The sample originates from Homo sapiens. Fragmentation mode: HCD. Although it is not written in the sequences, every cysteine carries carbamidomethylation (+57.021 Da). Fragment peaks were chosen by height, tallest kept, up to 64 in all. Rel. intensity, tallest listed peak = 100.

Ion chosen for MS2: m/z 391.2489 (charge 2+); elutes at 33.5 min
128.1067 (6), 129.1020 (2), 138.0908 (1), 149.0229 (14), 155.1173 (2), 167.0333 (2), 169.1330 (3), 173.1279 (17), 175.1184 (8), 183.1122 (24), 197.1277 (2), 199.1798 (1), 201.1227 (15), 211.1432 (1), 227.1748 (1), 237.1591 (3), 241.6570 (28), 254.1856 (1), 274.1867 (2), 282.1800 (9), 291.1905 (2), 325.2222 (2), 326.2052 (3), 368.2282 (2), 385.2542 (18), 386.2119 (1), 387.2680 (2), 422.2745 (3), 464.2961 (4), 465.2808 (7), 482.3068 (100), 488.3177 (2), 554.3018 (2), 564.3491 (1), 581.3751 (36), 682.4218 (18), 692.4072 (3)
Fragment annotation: y4 at 482.3068, y5 at 581.3751, y4++ at 241.6570, b2-H2O at 183.1122, y6 at 682.4218, y3 at 385.2542, a2 at 173.1279, b2 at 201.1227, b3-H2O at 282.1800, y1 at 175.1184, y4-NH3 at 465.2808, y4-H2O at 464.2961, VP-CO internal at 169.1330, VP internal at 197.1277, y3-NH3 at 368.2282, y5++ at 291.1905, y5-NH3 at 564.3491, PL internal at 211.1432
Potential peptides:
1. VTVPPLR (99%)
Modified residues: none
Error: -3.2 ppm
Backbone bonds with an ion: 5 of 6
Protein match: Dihydropyrimidinase-related protein 5 (DPYSL5, Q9BPU6)
Residues: 295-301
Measured neutral mass: 780.483 Da